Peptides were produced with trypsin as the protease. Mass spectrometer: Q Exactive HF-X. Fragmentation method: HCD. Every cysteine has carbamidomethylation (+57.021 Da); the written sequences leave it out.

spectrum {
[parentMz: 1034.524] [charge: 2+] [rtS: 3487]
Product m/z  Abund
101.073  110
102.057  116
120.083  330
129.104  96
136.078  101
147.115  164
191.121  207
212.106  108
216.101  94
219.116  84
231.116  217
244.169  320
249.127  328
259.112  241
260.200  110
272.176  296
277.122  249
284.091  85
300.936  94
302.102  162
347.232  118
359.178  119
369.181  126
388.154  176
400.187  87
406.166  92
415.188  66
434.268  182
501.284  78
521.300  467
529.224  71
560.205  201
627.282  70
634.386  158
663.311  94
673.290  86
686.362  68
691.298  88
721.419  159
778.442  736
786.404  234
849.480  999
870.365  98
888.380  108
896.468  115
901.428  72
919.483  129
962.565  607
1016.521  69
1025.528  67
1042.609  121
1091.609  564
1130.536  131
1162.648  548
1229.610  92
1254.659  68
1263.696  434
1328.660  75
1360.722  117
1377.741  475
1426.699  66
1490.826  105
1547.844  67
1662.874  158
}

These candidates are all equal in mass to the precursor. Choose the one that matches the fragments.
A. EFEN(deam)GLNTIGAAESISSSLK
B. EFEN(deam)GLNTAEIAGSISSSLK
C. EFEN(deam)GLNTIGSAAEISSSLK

B

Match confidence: near certain, 99%
Identified fragments:
ion	m/z
a1	102.057
imm(F)	120.083
y1-H2O	129.104
y1	147.115
internal-NT	216.101
a2	249.127
b2-H2O	259.112
y2	260.200
b2	277.122
internal-EN(deam)G-H2O	284.091
internal-EN(deam)G	302.102
y3	347.232
b3-H2O	388.154
internal-N(deam)GLN	400.187
b3	406.166
internal-EN(deam)GL	415.188
y4	434.268
y5	521.300
b5-H2O	560.205
y6	634.386
a6	663.311
b6-H2O	673.290
b6	691.298
y7	721.419
y8	778.442
y9	849.480
b8-H2O	888.380
y18^2	896.468
y10	962.565
y11	1091.609
y12	1162.648
y13	1263.696
y14-NH3	1360.722
y14	1377.741
y15	1490.826
y16	1547.844
y17	1662.874